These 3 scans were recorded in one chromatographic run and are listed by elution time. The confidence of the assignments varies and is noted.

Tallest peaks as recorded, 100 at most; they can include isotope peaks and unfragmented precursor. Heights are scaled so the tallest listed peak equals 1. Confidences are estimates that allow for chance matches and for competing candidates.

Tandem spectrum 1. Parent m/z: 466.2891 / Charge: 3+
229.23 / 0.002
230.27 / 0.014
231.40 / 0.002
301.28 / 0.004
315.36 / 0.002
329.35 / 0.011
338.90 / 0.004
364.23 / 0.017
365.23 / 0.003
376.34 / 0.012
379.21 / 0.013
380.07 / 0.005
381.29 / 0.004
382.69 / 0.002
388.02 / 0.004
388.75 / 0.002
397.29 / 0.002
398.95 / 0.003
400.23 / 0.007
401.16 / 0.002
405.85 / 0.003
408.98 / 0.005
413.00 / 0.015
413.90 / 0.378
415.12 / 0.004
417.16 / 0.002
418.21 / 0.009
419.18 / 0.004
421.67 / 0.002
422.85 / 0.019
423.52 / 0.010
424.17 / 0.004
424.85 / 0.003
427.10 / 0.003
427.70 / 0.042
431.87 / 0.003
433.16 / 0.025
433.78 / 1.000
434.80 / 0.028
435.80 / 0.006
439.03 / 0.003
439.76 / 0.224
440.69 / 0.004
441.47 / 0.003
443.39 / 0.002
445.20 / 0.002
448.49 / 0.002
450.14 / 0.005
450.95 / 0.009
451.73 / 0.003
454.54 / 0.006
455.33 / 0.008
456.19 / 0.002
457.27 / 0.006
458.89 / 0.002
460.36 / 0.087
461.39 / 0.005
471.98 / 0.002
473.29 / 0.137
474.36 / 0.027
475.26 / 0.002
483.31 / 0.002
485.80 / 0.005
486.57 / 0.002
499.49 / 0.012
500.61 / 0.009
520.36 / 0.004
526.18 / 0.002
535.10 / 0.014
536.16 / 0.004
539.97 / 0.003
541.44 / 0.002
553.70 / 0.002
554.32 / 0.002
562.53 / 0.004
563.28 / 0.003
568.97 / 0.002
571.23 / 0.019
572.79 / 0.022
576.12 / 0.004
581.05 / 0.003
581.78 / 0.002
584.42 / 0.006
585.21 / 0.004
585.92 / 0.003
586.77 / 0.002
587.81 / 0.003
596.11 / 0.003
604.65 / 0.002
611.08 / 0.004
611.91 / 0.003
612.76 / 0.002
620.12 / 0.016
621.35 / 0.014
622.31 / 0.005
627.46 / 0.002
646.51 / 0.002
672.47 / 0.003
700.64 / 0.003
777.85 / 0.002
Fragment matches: nothing assigned
Possible identities: no confident match

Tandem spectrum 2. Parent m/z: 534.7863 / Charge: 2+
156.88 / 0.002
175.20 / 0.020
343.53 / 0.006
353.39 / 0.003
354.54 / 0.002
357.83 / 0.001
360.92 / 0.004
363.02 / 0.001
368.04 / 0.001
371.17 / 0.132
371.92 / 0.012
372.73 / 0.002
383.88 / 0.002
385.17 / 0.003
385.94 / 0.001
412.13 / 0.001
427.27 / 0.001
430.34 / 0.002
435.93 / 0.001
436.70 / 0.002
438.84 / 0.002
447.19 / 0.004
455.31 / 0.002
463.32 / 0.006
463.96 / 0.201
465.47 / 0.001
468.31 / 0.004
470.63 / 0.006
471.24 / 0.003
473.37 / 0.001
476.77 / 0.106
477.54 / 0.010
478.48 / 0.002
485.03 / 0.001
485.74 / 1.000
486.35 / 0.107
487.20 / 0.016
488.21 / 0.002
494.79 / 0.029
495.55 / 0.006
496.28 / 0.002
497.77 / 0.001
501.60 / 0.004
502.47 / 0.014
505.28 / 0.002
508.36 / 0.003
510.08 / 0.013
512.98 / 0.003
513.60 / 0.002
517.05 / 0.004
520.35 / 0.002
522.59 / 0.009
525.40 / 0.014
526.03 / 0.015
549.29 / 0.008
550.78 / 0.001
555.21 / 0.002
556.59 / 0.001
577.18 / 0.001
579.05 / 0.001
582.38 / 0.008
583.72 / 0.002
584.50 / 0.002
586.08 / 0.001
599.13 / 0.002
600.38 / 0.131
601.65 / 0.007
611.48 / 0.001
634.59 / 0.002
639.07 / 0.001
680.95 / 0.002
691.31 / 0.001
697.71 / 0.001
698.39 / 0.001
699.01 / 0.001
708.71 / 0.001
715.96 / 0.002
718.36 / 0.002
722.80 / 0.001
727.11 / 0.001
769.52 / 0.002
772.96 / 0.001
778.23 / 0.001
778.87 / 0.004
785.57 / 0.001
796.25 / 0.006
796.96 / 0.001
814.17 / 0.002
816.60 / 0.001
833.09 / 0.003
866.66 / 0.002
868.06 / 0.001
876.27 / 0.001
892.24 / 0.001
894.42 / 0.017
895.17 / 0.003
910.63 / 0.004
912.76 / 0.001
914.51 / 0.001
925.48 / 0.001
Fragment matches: 371.17 y3 | 600.38 b4-H3PO4 | 485.74 precursor-H3PO4^2
Possible identities:
* [TMT6plex]-LSTS[Phospho]PVR - 0.30
* [TMT6plex]-LS[Phospho]TSPVR - 0.15
The peaks do not settle the modification site.

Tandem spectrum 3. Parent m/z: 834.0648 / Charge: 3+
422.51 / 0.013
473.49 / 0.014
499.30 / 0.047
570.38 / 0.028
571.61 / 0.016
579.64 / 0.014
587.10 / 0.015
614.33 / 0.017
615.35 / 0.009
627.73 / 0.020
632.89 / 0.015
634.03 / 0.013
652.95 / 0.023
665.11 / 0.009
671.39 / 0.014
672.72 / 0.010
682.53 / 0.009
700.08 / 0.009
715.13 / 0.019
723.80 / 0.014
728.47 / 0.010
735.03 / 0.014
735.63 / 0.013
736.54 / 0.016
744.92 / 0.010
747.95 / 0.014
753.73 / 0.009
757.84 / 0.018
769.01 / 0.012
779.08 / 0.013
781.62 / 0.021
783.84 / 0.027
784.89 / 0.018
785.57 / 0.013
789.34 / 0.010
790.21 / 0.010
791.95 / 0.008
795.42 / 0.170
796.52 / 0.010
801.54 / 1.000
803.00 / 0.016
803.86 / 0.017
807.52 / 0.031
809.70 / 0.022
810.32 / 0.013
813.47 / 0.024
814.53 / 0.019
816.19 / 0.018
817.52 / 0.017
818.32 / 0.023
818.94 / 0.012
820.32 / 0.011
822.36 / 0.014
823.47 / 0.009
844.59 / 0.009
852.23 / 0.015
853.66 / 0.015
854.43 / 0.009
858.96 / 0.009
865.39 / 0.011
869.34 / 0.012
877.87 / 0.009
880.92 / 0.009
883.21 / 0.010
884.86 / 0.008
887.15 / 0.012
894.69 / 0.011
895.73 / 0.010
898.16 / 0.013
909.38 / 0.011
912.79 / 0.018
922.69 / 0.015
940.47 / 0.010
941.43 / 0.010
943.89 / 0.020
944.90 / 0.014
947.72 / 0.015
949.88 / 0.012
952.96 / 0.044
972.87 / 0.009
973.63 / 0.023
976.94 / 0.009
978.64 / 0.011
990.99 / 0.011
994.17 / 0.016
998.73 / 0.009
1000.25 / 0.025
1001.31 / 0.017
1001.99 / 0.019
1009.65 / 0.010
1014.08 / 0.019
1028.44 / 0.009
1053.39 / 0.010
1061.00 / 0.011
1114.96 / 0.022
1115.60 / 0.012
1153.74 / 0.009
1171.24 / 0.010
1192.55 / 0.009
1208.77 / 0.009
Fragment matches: nothing assigned
Possible identities: unassigned

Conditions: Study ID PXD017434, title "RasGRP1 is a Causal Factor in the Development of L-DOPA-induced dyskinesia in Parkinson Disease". Organism(s): Mus musculus. Conditions of this sample: material: striatum; treatment: L-DOPA; extract: phosphopeptide enrichment (Fe-NTA). enzyme=trypsin. Measured on Orbitrap Fusion (CID). Fragments were measured at unit resolution, so match them within 0.5 m/z.